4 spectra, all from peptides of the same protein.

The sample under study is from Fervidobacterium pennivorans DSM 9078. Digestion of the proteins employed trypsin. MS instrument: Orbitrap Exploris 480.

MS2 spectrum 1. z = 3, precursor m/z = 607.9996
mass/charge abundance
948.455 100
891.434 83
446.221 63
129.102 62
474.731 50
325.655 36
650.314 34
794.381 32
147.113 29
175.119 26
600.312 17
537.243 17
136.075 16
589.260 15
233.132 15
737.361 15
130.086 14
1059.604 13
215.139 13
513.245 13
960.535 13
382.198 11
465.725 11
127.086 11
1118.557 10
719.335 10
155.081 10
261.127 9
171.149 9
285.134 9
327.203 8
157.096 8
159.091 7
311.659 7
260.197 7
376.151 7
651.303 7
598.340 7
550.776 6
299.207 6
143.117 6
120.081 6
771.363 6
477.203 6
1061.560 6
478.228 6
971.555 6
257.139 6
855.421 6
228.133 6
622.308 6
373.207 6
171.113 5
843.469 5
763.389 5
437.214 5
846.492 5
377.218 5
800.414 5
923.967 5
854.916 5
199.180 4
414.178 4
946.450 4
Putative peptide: HFEVHIVNSKEELLK
Conf.: very strong
Ion assignments: 120.08 -> immonium F, 129.10 -> y1-H2O, 130.09 -> y1-NH3, 147.11 -> y1, 257.14 -> a2, 260.20 -> y2, 285.13 -> b2, 325.66 -> b5(2+), 327.20 -> int IVN, 382.20 -> b6(2+), 414.18 -> b3, 513.25 -> b4, 763.39 -> b6, 846.49 -> y7, 960.54 -> y8, 1059.60 -> y9

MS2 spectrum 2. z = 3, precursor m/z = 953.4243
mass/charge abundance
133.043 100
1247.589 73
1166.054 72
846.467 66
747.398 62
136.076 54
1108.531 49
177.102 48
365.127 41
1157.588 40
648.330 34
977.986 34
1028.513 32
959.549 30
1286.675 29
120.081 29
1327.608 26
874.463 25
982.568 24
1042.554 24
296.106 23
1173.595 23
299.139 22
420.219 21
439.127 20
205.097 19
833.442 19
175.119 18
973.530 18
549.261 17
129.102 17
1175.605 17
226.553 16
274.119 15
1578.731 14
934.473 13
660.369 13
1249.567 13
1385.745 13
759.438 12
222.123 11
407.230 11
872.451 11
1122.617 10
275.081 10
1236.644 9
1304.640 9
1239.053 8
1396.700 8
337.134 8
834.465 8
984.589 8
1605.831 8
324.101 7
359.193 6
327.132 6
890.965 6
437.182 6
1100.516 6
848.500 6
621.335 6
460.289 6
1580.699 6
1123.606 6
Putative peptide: GFC(cam)YDC(cam)TSSDRIC(cam)NYLVVVESSAR
Conf.: very strong
Ion assignments: 120.08 -> immonium F, 133.04 -> immonium C(cam), 136.08 -> immonium Y, 175.12 -> y1, 177.10 -> a2, 205.10 -> b2, 275.08 -> int C(cam)N, 296.11 -> int C(cam)Y-CO, 324.10 -> int C(cam)Y, 337.13 -> a3, 365.13 -> b3, 420.22 -> y4, 439.13 -> int C(cam)YD, 549.26 -> y5, 648.33 -> y6, 747.40 -> y7, 833.44 -> y14(2+), 846.47 -> y8, 890.97 -> y15(2+), 934.47 -> y16(2+), 959.55 -> y9, 977.99 -> y17(2+), 1028.51 -> y18(2+), 1108.53 -> y19(2+), 1122.62 -> y10, 1166.05 -> y20(2+), 1236.64 -> y11, 1239.05 -> y21-NH3(2+), 1247.59 -> y21(2+), 1396.70 -> y12
Probable co-eluting peptide: STIGYVIMGLSSYKPYK, 2+, precursor 954.00. Ions: 359.19 -> b4, 407.23 -> y3, 872.45 -> y7, 1042.55 -> y9, 1173.60 -> y10, 1286.68 -> y11, 1385.75 -> y12, 1605.83 -> y14

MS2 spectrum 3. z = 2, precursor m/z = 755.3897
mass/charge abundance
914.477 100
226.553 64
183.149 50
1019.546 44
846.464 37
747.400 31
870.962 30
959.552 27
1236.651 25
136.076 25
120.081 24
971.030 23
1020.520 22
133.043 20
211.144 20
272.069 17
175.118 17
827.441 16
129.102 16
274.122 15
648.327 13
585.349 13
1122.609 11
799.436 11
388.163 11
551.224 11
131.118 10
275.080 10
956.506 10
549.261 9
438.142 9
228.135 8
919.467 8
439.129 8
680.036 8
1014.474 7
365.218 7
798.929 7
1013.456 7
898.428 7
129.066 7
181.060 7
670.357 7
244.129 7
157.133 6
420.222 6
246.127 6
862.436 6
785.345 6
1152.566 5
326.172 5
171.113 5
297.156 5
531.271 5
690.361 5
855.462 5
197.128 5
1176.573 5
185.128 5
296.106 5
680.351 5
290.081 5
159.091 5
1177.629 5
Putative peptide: IC(cam)NYLVVVESSAR
Conf.: very strong
Ion assignments: 133.04 -> immonium C(cam), 136.08 -> immonium Y, 175.12 -> y1, 246.13 -> a2, 274.12 -> b2, 388.16 -> b3, 420.22 -> y4, 438.14 -> int C(cam)NY, 549.26 -> y5, 551.22 -> b4, 648.33 -> y6, 747.40 -> y7, 846.46 -> y8, 862.44 -> b7, 959.55 -> y9, 1122.61 -> y10, 1236.65 -> y11

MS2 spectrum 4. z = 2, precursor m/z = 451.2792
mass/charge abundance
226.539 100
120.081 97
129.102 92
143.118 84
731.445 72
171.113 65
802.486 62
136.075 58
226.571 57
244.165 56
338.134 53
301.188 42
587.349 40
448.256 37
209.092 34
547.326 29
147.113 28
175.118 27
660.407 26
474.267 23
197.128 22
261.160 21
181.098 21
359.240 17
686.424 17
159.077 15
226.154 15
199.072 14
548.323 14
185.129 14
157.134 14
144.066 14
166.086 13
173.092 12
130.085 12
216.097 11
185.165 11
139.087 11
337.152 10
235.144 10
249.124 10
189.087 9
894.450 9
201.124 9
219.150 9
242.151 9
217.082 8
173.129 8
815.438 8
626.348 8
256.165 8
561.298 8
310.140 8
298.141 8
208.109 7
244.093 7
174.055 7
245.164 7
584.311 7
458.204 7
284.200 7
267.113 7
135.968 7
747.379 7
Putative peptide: VAAIVFGPK
Conf.: very strong
Ion assignments: 120.08 -> immonium F, 129.10 -> y1-H2O, 130.09 -> y1-NH3, 143.12 -> a2, 147.11 -> y1, 171.11 -> b2, 226.15 -> y2-H2O, 242.15 -> b3, 244.17 -> y2, 256.17 -> int AAI, 301.19 -> y3, 448.26 -> y4, 547.33 -> y5, 660.41 -> y6, 731.45 -> y7, 802.49 -> y8

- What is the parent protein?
  Response regulator consisting of a CheY-like receiver domain and a Fis-type HTH domain protein (Ferpe_0854, H9UBS6).

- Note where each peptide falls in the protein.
  HFEVHIVNSKEELLK (25-39), VAAIVFGPK (123-131), GFCYDCTSSDRICNYLVVVESSAR (174-197), ICNYLVVVESSAR (185-197).

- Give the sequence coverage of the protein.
  23% of the sequence (48 out of 213 residues).